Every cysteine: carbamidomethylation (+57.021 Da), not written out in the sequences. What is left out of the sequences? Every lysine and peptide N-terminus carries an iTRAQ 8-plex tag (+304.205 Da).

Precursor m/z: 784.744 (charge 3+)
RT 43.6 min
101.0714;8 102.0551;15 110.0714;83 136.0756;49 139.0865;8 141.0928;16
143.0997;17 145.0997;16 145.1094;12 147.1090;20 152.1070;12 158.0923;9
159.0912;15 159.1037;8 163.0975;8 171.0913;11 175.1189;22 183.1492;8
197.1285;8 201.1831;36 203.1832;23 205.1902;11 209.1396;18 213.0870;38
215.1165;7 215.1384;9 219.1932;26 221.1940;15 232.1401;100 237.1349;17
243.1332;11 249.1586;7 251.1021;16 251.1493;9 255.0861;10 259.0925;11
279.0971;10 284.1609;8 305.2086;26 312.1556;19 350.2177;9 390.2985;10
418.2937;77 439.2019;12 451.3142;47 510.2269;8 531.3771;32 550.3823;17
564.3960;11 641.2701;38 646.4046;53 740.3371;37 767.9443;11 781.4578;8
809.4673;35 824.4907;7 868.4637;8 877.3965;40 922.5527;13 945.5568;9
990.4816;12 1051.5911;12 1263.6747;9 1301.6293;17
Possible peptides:
  LLN[+0.9840]YIEPDVIHVMYDGR | very strong, 99%
Modifications: deamidation on N3; Molecular formula: C100[13C]7H166N25[15N]O31S; Calculated mass: 2351.2138 Da; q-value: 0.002; Source protein: ABC-transporter ATP-binding protein (MAE_23080, B0JGC5); Species: Microcystis aeruginosa; Observed mass: 2351.210 Da; Residues whose order the peaks leave open: P7-D8, Y14-D15
Peaks accounted for: {"y1": 175.1189, "y2": 232.1401, "y4": 510.2269, "y5": 641.2701, "y6": 740.3371, "y7": 877.3965, "y7++": 439.2019, "y8": 990.4816, "y11": 1301.6293, "b1": 418.2937, "b2": 531.3771, "b3": 646.4046, "b4": 809.4673, "b5": 922.5527, "b6": 1051.5911, "b8": 1263.6747, "y1-NH3": 158.0923, "y2-NH3": 215.1165, "a1": 390.2985, "internal HV-CO": 209.1396, "internal PD": 213.0870, "internal IE-CO": 215.1384, "internal HV": 237.1349, "internal IE": 243.1332, "internal N[+0.9840]Y-CO": 251.1021, "internal IH": 251.1493, "internal N[+0.9840]Y": 279.0971, "internal PDV": 312.1556, "internal VIH": 350.2177, "imm E": 102.0551, "imm H": 110.0714, "imm Y": 136.0756}

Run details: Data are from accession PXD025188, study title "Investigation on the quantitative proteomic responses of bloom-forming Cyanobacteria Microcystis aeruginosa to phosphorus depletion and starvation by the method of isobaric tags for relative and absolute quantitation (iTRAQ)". Taxon: Microcystis aeruginosa. Conditions of this sample: strain: FACHB-905; material: cells; medium: BG-11 with varied phosphorus; time: 7 days; mixed conditions: phosphorus 5.4 mg/L (2 replicates), 0.054 mg/L (3 replicates), 0 mg/L (3 replicates); fraction: SCX fraction 9. The enzyme used for digestion was trypsin. Note that the data were acquired on Q Exactive HF with HCD fragmentation.